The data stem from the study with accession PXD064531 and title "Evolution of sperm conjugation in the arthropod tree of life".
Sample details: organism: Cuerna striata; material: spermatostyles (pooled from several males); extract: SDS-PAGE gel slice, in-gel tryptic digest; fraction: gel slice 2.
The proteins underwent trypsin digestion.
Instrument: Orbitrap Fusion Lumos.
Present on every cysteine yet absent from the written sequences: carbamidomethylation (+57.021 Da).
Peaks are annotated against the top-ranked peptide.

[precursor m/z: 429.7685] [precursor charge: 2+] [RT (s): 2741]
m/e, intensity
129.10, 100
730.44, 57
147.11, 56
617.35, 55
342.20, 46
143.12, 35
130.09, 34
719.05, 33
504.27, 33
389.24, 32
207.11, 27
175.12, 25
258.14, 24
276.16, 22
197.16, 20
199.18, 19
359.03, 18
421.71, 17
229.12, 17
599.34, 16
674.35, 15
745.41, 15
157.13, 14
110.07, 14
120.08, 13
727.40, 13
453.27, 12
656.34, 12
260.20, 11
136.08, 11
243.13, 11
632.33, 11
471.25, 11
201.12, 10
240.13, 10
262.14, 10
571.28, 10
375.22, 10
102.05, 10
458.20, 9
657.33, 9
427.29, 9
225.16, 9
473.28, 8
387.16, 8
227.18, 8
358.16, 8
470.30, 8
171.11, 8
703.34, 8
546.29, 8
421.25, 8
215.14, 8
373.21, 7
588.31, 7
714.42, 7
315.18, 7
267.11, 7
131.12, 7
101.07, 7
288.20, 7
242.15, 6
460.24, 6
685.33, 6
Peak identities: 147.11: y1 +K, 276.16: y2 +E, 389.24: y3 +L, 504.27: y4 +D, 617.35: y5 +I, 730.44: y6 +L, 470.30: b4, 129.10: y1-H2O, 130.09: y1-NH3, 258.14: y2-H2O, 599.34: y5-H2O, 225.16: b2-NH3, 453.27: b4-NH3, 421.25: precursor-NH3^2, 342.20: int LID, 358.16: int DLE, 471.25: int IDLE, 102.05: imm E
Putative peptide: KLIDLEK (90%) or KILDLEK (5%)
Mass alone cannot separate the I and L versions.
PTMs: none
Precursor error: +0.3 ppm
Bonds covered: 6 of 6
Neutral mass: 857.522 Da
Order not shown by the fragments: none